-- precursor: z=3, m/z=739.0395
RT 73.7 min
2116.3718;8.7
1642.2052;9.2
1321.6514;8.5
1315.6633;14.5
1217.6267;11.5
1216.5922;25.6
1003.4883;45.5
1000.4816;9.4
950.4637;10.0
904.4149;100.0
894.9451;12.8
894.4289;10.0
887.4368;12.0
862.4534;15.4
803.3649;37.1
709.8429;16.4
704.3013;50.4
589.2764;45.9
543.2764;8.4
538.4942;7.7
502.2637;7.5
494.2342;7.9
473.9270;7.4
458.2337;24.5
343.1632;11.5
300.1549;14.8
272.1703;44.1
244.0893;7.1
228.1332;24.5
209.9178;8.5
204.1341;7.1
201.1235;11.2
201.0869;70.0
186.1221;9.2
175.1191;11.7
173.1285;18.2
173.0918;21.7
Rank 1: AEVQTADGKVNVVTVDMGEPR (prob. 99%)
Formula: C92H155N27O34S
Matched intensity: 75%
Cleavages seen: 12 of 20
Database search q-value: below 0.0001
From protein: Diaminopimelate epimerase (dapF, A0ABM5M0M9)
Taxon: Bacillus atrophaeus
Observed mass: 2214.097 Da
Fragment assignments:
175.12 → y1
272.17 → y2
458.23 → y4
589.28 → y5
704.30 → y6
803.36 → y7
904.41 → y8
1003.49 → y9
1216.59 → y11
1315.66 → y12
201.09 → b2
300.15 → b3
543.28 → y10-NH3++
173.09 → a2
173.13 → VT-CO internal
186.12 → GK internal
201.12 → VT internal
228.13 → VQ internal

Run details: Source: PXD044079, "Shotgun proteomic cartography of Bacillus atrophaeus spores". The sample derives from Bacillus atrophaeus ATCC 9372. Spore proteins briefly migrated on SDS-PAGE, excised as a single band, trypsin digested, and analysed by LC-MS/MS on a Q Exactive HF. Experimental condition: strain: ATCC 9372; material: spores; extract: SDS-PAGE single band, trypsin digest. Protease used: trypsin. MS instrument: Q Exactive HF.